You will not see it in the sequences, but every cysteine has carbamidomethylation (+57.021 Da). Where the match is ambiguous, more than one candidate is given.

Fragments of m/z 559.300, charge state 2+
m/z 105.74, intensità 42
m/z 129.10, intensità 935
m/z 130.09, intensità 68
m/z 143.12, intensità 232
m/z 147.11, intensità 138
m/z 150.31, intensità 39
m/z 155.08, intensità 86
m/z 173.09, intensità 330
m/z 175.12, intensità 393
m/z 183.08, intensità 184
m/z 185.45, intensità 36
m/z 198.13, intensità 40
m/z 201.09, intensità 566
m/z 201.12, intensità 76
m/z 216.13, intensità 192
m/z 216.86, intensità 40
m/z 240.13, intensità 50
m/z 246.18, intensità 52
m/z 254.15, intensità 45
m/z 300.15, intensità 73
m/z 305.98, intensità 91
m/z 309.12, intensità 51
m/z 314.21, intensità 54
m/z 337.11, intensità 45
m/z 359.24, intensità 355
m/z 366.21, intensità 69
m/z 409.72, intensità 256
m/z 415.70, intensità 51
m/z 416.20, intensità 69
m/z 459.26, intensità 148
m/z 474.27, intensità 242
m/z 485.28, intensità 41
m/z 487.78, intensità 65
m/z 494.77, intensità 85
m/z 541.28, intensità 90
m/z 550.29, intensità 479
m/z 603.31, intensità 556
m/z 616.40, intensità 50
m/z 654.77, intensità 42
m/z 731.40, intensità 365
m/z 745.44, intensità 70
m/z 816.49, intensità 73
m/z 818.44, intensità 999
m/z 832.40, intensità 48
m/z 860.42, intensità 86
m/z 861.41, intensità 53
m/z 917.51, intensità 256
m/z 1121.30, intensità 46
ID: EAVSKEDLAR
How sure: fairly high
Chemical formula: C46H80N14O18; Monoisotopic mass: 1116.5775 Da; Share of listed intensity explained: 66%; Bond coverage: 8 of 9; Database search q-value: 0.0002; Protein: Pantothenate kinase 2, mitochondrial (PANK2, Q9BZ23); Residues: 482-491; Protein's organism: Homo sapiens; Order not shown by the fragments: L8-A9
Peaks accounted for: a2 = 173.09, y1 = 175.12, b2-H2O = 183.08, int(SK-H2O) = 198.13, b2 = 201.09, int(SK) = 216.13, b3 = 300.15, y3 = 359.24, y6^2+ = 366.21, y7^2+ = 409.72, y8^2+ = 459.26, y4 = 474.27, y9^2+ = 494.77, parent-H2O^2+ = 550.29, y5 = 603.31, y6 = 731.40, y7 = 818.44, y8 = 917.51

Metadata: The biological material was derived from Homo sapiens. The sample: run type: fraction series; material: kidney cortex biopsy, pooled; fraction: gel slice 14. Enzyme: trypsin. Run on Q Exactive HF.